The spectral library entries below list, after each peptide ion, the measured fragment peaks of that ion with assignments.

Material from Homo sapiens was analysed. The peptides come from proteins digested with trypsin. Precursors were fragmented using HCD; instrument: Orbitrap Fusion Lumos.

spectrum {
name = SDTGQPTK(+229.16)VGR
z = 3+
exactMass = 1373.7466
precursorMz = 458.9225
# ProductMz|height|label
115.050|6|
157.061|14|
158.093|3|y1-NH3
159.077|3|internal TG
169.061|2|
175.072|8|a2
175.119|11|y1
176.103|3|
186.088|3|internal GQ
203.067|11|b2
217.082|2|internal DT
230.171|10|whole tag
232.141|4|y2
258.109|2|
286.104|2|b3-H2O
287.136|3|internal TGQ
288.204|6|
303.215|2|
304.115|3|b3
331.210|3|y3
332.878|3|
343.126|3|b4-H2O
344.738|3|y4^2
360.152|2|
376.277|3|
395.262|6|y5^2
406.925|2|
413.773|2|
421.776|2|
434.783|6|y6-H2O^2
435.277|6|y6-NH3^2
438.948|4|
443.788|100|y6^2
453.283|11|
487.310|2|
498.812|3|y7-H2O^2
499.305|9|y7-NH3^2
505.320|2|
507.818|5|y7^2
527.814|5|y8-NH3^2
530.339|3|
535.823|4|
536.328|30|y8^2
544.336|6|
556.363|2|internal PTK(+229.16)
564.839|3|
577.847|2|y9-H2O^2
578.344|3|y9-NH3^2
586.853|27|y9^2
600.865|3|
601.362|4|
608.880|2|
609.377|4|
609.874|5|
635.360|2|y10-H2O^2
644.366|5|y10^2
712.442|3|
728.442|3|
729.446|8|
732.447|3|
869.541|4|y6-NH3
886.566|8|y6
914.521|4|
1015.568|4|
}
Probability correct: 99%

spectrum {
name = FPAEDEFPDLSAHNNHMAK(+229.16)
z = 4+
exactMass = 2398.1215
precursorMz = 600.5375
# ProductMz|height|label
110.071|30|H immonium
120.081|100|F immonium
141.102|16|internal PA-CO
169.097|13|internal PA
173.092|6|internal AE-CO
174.058|6|
178.321|11|
185.092|8|internal PD-CO
201.087|6|internal AE
213.087|36|internal PD
217.134|20|a2
227.065|6|internal ED-H2O
230.170|16|whole tag
245.077|19|internal ED
245.128|14|b2
252.109|8|internal HN
288.101|11|
298.140|26|internal PAE
316.114|13|internal AED
316.164|6|b3
326.172|8|internal PDL
356.111|6|
358.211|8|y4^2
366.152|7|internal HNN
374.122|8|
376.276|38|y1
392.146|7|internal DEF
413.167|31|internal PAED
447.313|89|y2
463.744|6|
472.253|13|y6^2
473.329|41|
521.936|12|y12^3
522.270|13|y12^3 M+1
532.269|12|y7-NH3^2
540.782|44|y7^2
542.211|22|internal PAEDE
560.234|12|b5
576.299|18|y8^2
578.353|57|y3
593.300|7|
611.305|17|y9-NH3^2
619.815|49|y9^2
661.281|20|a6
667.846|10|y10-NH3^2
671.266|7|b6-H2O
672.420|12|
676.358|35|y10^2
689.277|37|b6
715.410|21|y4
725.358|10|y11-NH3^2
733.870|30|y11^2
773.390|6|y12-H2O^2
773.888|20|y12-NH3^2
782.397|69|y12^2
808.350|14|a7
829.453|18|y5
836.344|15|b7
849.382|6|
855.932|8|y13^2
901.357|8|
943.494|24|y6
1048.428|14|b9
1080.547|7|y7
}
Probability correct: 98%

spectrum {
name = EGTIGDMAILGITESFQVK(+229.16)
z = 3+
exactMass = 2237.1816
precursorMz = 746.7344
# ProductMz|height|label
120.080|39|F immonium
136.075|11|
143.117|9|
169.060|5|b2-H2O
178.323|35|
183.113|6|
187.143|20|internal TI-CO
197.128|5|internal TI-H2O
199.072|6|
201.123|6|
203.102|6|internal TE-CO
207.112|11|
215.138|12|internal TI
230.170|22|whole tag
231.097|10|internal TE
243.135|6|
254.148|8|
270.108|9|b3-H2O
276.134|7|internal FQ
286.141|5|internal IGD
288.119|10|b3
293.200|8|
300.120|10|internal TES-H2O
318.130|6|internal TES
337.187|8|
355.197|5|
375.133|8|internal GDMA
376.276|100|y1
383.191|8|b4-H2O
475.344|72|y2
488.219|8|
505.319|10|
539.336|10|
555.241|15|b6-H2O
571.366|7|
586.377|18|y3-NH3
600.342|6|
601.311|5|
603.403|41|y3
617.261|5|
638.408|5|
643.737|8|
674.150|7|
674.409|5|
686.283|8|b7-H2O
750.471|37|y4
757.319|16|b8-H2O
775.328|6|b8
810.422|8|
837.502|26|y5
866.520|6|
870.406|10|b9-H2O
888.427|10|
898.535|22|
923.503|10|
936.564|7|
966.550|7|y6
974.545|6|
975.520|6|
1058.499|6|
1066.522|8|
1067.588|9|y7
1068.620|6|
1280.656|11|
}
Probability correct: 99%

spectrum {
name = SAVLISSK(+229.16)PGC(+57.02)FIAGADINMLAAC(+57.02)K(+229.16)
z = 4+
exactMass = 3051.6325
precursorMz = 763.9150
# ProductMz|height|label
120.080|8|F immonium
136.075|10|
159.076|11|b2
178.327|24|
199.180|6|
201.123|6|internal IS
213.123|16|
230.170|41|whole tag
258.144|51|b3
268.657|13|y2^2
304.176|6|y3^2
313.243|7|
315.114|12|internal PGC(+57.02)
343.235|7|a4
367.231|6|
371.173|6|
371.229|35|b4
376.276|46|y1
427.287|13|internal SK(+229.16)-H2O
428.213|6|
433.297|16|
434.186|7|
445.297|7|internal SK(+229.16)
462.180|14|internal PGC(+57.02)F
484.313|10|b5
504.335|18|
514.319|21|internal SSK(+229.16)-H2O
532.329|19|internal SSK(+229.16)
536.307|85|y2
547.268|6|
575.265|14|internal PGC(+57.02)FI
607.344|84|y3
617.419|11|
627.402|10|
645.414|9|internal ISSK(+229.16)
646.302|9|internal PGC(+57.02)FIA
660.411|6|
673.324|5|
678.381|100|y4
734.404|6|
740.488|5|
758.494|5|
774.365|5|
780.482|7|
783.438|5|
783.942|8|
791.463|27|y5
804.381|7|
824.438|6|
839.977|6|
840.481|10|
889.388|22|
890.405|8|
896.526|5|
897.024|12|
922.504|9|y6
997.629|7|b8-H2O
1015.634|40|b8
1036.548|10|y7
1106.586|7|
1116.512|10|
1233.560|7|
1234.585|7|
1420.704|8|
}
Probability correct: 99%

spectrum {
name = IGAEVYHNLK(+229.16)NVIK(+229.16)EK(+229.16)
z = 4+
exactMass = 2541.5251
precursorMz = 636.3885
# ProductMz|height|label
110.071|10|H immonium
171.112|21|b2
178.333|13|
201.086|9|internal AE
230.169|23|whole tag
242.149|11|b3
258.108|16|internal GAE
301.127|7|internal YH
343.198|6|a4
357.176|12|internal GAEV
371.192|13|b4
376.275|18|y1
431.793|7|y3^2
478.313|9|
478.560|13|
488.333|13|y4^2
505.319|5|y2
516.014|11|y7^3
516.350|12|y7^3 M+1
519.331|7|
537.871|8|y5^2
544.092|9|
553.710|16|y8^3
571.847|8|
586.051|6|
586.383|8|
591.724|61|y9^3
593.860|10|y14^4
594.113|14|y14^4 M+1
594.889|15|y6^2
603.862|9|
605.380|7|
608.118|22|y15^4
608.368|46|y15^4 M+1
632.133|8|precursor-NH3^4
691.765|96|y11^3
695.442|6|
719.461|7|
724.788|37|y12^3
751.504|5|
758.444|7|
761.799|6|
762.130|9|
767.802|19|y13^3
768.136|32|y13^3 M+1
773.515|7|y7^2
791.483|17|y14^3
795.811|7|
796.140|11|
808.518|10|
810.489|61|y15^3
810.823|100|y15^3 M+1
830.060|6|y8^2
862.577|7|y3
877.047|12|
887.082|15|y9^2
955.610|8|y10^2
958.578|13|
975.664|6|y4
1008.113|7|
1008.615|9|
1037.138|6|y11^2
1073.140|5|
1136.670|11|
}
Probability correct: 99%